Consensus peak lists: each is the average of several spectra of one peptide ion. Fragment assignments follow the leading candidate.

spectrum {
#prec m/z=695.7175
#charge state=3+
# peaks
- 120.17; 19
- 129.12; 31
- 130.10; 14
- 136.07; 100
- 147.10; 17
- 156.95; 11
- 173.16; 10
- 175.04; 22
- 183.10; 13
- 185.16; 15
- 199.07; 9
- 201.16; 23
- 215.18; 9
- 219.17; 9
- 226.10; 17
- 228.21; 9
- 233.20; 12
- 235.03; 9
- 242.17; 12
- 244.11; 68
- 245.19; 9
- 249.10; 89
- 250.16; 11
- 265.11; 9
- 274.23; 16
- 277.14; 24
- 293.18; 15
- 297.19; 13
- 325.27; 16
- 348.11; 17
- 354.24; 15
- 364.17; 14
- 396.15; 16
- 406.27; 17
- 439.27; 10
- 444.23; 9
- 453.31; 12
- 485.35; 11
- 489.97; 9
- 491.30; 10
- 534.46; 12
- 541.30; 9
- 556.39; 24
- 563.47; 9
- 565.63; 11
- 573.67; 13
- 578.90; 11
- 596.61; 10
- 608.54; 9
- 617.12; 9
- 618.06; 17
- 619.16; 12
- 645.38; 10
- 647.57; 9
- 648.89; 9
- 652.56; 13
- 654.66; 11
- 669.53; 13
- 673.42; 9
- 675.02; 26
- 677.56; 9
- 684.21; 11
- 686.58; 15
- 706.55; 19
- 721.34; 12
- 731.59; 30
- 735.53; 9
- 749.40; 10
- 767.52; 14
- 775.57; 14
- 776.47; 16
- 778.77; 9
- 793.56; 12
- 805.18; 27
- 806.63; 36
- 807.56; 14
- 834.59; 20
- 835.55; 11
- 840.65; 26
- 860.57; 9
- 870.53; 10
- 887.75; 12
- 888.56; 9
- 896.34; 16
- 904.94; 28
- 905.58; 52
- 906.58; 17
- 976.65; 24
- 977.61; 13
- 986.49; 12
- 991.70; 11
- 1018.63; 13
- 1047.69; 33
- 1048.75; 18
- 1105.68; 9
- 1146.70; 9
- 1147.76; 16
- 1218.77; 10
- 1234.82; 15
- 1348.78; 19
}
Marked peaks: 147.10 [y1 +K], 244.11 [y2 +P], 485.35 [y4 +LQ], 556.39 [y5 +A], 669.53 [y6 +L], 806.63 [y7 +H], 905.58 [y8 +V], 453.31 [y8(2+)], 1018.63 [y9 +L], 1147.76 [y10 +E], 1234.82 [y11 +S], 618.06 [y11(2+)], 1348.78 [y12 +N], 675.02 [y12(2+)], 731.59 [y13(2+) +L], 805.18 [y14(2+) +F], 840.65 [y15(2+) +A], 904.94 [y16(2+) +E], 986.49 [y17(2+) +Y], 277.14 [b2 +LY], 406.27 [b3 +E], 534.46 [b9(2+)], 129.12 [y1-H2O], 354.24 [y3-H2O], 249.10 [a2], 120.17 [immonium F], 136.07 [immonium Y], 807.56 [y7+i], 906.58 [y8+i]
Likeliest peptide: LYEAFLNSELVHLALQPK (almost certain, 99%)
Stretches of unproven order: L15-Q16

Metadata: In terms of species, the sample is from Zea mays. Fragmentation | HCD. Fragments were measured at unit resolution, so match them within 0.5 m/z.